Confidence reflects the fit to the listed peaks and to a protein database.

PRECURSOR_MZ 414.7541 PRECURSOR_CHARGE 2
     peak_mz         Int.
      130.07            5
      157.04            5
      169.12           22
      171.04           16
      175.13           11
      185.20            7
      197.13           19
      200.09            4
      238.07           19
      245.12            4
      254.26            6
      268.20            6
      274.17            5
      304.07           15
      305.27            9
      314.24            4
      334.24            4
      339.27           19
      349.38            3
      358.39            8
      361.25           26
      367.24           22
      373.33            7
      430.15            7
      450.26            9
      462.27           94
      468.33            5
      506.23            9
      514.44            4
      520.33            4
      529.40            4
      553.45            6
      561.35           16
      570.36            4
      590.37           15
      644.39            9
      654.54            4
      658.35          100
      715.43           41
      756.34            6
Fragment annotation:
175.13 y1 +R
274.17 y2 +V
361.25 y3 +S
462.27 y4 +T
561.35 y5 +V
658.35 y6 +P
715.43 y7 +G
358.39 y7(2+)
171.04 b2 +IG
268.20 b3 +P
367.24 b4 +V
468.33 b5 +T
654.54 b7 +SV
157.04 y1-H2O
450.26 b5-H2O
339.27 a4
Candidate: IGPVTSVR [98%]
Precursor mass error: +8.6 ppm
Share of listed intensity explained: 66%
Bond coverage: 7 of 7
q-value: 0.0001
Residues the ladder does not order: none

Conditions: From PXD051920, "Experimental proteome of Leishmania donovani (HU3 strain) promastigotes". The specimen is from Leishmania donovani. Recorded for this sample: strain: HU3; material: promastigote cells; time: mid-logarithmic growth phase; medium: RPMI with 10% fetal bovine serum and hemin. Digestion enzyme: trypsin. Measurements were performed with LTQ Orbitrap Velos as the instrument. Fragment m/z values are accurate only to about 0.5.